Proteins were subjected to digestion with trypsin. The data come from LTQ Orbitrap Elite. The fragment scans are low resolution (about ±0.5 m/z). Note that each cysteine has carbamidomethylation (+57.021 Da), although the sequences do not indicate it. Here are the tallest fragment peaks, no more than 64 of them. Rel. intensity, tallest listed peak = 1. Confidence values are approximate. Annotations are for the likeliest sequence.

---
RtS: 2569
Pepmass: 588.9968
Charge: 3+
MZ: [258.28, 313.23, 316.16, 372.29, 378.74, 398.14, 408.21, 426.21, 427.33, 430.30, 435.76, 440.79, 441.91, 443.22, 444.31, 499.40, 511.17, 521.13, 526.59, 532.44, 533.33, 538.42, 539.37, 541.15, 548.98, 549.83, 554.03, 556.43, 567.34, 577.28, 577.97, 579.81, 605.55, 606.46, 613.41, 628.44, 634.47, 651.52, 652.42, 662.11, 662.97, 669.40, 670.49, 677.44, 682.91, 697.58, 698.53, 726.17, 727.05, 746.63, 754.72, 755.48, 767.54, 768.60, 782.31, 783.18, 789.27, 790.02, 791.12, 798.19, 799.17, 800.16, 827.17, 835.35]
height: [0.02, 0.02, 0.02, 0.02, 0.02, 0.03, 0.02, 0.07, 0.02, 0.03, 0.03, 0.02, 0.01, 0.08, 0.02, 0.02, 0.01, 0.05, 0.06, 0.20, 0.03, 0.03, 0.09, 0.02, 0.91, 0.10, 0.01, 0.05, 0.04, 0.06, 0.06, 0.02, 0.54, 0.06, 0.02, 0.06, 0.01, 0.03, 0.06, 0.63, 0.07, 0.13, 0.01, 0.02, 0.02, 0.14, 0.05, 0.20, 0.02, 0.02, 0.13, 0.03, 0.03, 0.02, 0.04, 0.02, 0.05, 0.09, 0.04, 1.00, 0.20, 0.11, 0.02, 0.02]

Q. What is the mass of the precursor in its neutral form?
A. The m/z less the proton mass (1.00728), all multiplied by 3, is 1763.969 Da.

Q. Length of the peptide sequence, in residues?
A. A total of 16 residues.

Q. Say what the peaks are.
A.
  426.21 b5-NH3
  427.33 b5-NH3 isotope
  443.22 b5
  444.31 b5 isotope
  532.44 y14³⁺
  538.42 b6-H2O
  539.37 b6-NH3
  548.98 y9²⁺
  556.43 b6
  605.55 y10²⁺
  628.44 y5
  651.52 b7-H2O
  652.42 b7-NH3
  662.11 y11²⁺
  669.40 b7
  670.49 b7 isotope
  697.58 y12²⁺
  754.72 y13²⁺
  767.54 b14²⁺
  798.19 y14²⁺

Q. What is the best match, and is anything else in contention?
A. GISNALLPENKPWLGR
Assignment confidence: almost certain

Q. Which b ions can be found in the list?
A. b5, b6, b7 and b14.

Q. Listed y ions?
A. y5, y9, y10, y11, y12, y13 and y14.

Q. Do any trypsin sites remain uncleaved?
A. No missed sites.

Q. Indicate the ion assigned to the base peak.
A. It is y14²⁺ at m/z 798.19: the last 14 residues (SNALLPENKPWLGR), charge 2+.